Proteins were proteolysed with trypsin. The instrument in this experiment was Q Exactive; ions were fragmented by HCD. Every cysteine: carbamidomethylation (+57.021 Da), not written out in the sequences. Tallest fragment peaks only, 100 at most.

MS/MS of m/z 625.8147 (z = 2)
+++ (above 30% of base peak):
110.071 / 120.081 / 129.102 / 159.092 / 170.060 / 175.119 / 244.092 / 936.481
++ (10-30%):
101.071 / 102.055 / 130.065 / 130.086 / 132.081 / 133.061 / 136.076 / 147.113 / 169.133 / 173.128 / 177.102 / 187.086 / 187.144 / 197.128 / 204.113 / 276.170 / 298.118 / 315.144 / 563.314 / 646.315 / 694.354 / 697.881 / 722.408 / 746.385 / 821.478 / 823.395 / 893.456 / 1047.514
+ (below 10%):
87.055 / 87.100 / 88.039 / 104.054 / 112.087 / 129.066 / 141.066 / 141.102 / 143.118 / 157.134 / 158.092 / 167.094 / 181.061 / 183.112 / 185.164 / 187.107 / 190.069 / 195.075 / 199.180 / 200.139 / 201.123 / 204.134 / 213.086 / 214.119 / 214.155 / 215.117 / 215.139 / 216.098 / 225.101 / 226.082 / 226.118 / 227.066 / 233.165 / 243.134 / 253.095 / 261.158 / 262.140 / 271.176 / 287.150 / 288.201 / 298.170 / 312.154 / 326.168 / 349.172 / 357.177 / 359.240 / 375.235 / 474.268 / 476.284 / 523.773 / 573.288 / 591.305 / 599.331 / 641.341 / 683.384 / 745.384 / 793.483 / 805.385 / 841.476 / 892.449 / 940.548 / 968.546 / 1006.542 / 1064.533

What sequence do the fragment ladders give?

Precursor neutral mass is 1249.615 Da (m/z 625.8147, charge state 2+).

y series, read from the C-terminus, beginning at water plus a proton (19.018):
y1 175.119: +156.101 = R
y2 288.201: +113.082 = L/I
y3 375.235: +87.034 = S
y4 476.284: +101.049 = T
y5 563.314: +87.030 = S
y6 694.354: +131.040 = M
y7 823.395: +129.041 = E
y8 936.481: +113.086 = L/I
y9 1064.533: +128.052 = Q
Going from the last y ion to the whole peptide (MH+): 186.09 = W

For the matched peptide, WQIEMSTSLR, the calculated mass is 1249.613 Da. The masses do not tell L from I, so that choice is not read from the ladders.

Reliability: 99%
Peaks accounted for: 101.071 Imm-Q; 102.055 Imm-E; 104.054 Imm-M; 112.087 Imm-R-NH3; 158.092 y1-NH3; 159.092 Imm-W; 175.119 y1; 271.176 y2-NH3; 287.150 a2; 288.201 y2; 298.118 b2-NH3; 315.144 b2; 375.235 y3; 476.284 y4; 523.773 y9-H2O++; 563.314 y5; 694.354 y6; 805.385 y7-H2O; 823.395 y7; 936.481 y8; 1047.514 y9-NH3; 1064.533 y9